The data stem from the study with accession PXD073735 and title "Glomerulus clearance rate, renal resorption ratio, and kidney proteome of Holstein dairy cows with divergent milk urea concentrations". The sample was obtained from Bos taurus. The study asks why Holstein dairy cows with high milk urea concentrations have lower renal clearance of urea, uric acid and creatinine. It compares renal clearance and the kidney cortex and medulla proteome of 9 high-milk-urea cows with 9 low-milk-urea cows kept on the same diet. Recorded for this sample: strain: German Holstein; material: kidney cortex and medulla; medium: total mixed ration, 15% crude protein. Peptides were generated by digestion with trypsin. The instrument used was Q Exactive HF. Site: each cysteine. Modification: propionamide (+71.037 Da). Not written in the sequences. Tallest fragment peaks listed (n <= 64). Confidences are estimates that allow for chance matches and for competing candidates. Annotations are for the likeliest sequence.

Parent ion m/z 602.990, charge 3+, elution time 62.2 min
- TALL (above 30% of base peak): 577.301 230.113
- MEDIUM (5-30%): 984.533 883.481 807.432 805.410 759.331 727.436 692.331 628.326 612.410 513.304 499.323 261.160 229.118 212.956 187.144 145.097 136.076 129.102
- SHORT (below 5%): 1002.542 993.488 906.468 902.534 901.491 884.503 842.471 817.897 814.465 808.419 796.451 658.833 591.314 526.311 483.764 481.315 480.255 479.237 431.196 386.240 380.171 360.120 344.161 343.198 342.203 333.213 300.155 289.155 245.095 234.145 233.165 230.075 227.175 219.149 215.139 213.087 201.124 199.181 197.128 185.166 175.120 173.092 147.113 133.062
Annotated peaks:
y1: 147.11
y2: 234.15
y3: 333.21
y4: 480.26
y5: 577.30
y5(2+): 289.16
y6: 692.33
y7: 805.41
y8: 906.47
y9: 993.49
b4: 386.24
b5: 499.32
b6: 612.41
b7: 727.44
b8: 814.47
b9: 901.49
b10: 1002.54
y1-18: 129.10
y5-64: 513.30
y6-64: 628.33
b5-18: 481.32
b8-18: 796.45
b9-18: 883.48
b10-18: 984.53
int. LID: 342.20
int. DPM[Oxidation]: 360.12
int. PM[Oxidation]VS: 431.20
Candidate: KGSLLIDSSTIDPM[Oxidation]VSK
Confidence: 99%
Modifications: oxidation on M14
Formula: C77H135N19O28S
Matched intensity: 42%
Bond coverage: 13 of 16
Protein's organism: Bos taurus